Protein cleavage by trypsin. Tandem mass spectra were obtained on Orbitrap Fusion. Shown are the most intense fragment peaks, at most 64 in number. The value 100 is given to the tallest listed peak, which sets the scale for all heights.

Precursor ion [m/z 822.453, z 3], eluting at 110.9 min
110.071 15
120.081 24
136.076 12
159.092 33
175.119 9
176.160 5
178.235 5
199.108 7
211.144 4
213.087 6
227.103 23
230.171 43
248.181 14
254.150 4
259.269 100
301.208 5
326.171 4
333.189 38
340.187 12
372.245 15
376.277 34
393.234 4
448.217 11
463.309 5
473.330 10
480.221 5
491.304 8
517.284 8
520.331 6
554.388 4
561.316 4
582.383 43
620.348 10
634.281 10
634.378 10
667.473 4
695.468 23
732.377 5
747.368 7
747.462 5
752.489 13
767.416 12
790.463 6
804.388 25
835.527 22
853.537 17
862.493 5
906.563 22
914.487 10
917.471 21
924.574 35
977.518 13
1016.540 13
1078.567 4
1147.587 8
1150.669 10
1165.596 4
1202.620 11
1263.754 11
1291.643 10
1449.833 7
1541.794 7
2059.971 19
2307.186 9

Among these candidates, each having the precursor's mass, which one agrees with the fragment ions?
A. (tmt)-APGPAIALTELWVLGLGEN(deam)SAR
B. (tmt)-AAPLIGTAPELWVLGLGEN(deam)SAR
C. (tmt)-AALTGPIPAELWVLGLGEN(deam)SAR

(B)
Ion matches (b and y): 13 for A, 20 for B and 15 for C.

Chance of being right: 99%
Fragment assignments: 159.092 -> immonium W; 175.119 -> y1; 199.108 -> PE-CO internal; 211.144 -> PL internal; 227.103 -> PE internal; 230.171 -> tag ion; 301.208 -> b1; 333.189 -> y3; 340.187 -> PEL internal; 372.245 -> b2; 448.217 -> y4; 554.388 -> a4; 582.383 -> b4; 634.281 -> y6; 667.473 -> a5; 695.468 -> b5; 747.368 -> y7; 752.489 -> b6; 804.388 -> y8; 835.527 -> b7-H2O; 853.537 -> b7; 906.563 -> b8-H2O; 917.471 -> y9; 924.574 -> b8; 1016.540 -> y10; 1150.669 -> b10; 1202.620 -> y11; 1263.754 -> b11; 1449.833 -> b12; 1541.794 -> y14